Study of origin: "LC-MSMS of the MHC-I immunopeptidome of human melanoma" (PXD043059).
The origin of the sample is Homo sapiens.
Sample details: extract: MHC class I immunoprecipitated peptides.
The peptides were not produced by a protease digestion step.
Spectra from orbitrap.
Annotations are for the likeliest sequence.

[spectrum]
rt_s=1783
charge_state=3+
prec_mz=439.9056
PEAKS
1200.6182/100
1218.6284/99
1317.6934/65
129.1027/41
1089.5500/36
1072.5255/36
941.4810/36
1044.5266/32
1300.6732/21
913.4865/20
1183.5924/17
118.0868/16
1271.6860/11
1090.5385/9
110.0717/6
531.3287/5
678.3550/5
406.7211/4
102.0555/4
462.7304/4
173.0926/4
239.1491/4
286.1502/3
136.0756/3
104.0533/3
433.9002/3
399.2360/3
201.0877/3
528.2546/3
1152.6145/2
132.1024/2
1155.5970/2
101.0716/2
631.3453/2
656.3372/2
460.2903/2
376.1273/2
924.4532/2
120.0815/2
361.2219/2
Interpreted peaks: {"immonium Q": 101.0716, "immonium E": 102.0555, "immonium M": 104.0533, "y1": 118.0868, "b2": 286.1502, "b3": 399.2360, "b6(2+)": 406.7211, "parent-H2O(3+)": 433.9002, "b7-NH3(2+)": 462.7304, "b8-NH3(2+)": 528.2546, "b5": 656.3372, "a7": 913.4865, "b7-NH3": 924.4532, "b7": 941.4810, "a8": 1044.5266, "b8": 1072.5255, "b9-NH3": 1183.5924, "b9": 1200.6182, "parent": 1317.6934}
Putative IDs:
* REIQEREMKV: 0.99
Calculated monoisotopic mass: 1316.6871 Da | Error: +6.0 ppm | Explained intensity: 58% | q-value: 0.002 | Order not shown by the fragments: R1-E2, Q4-E5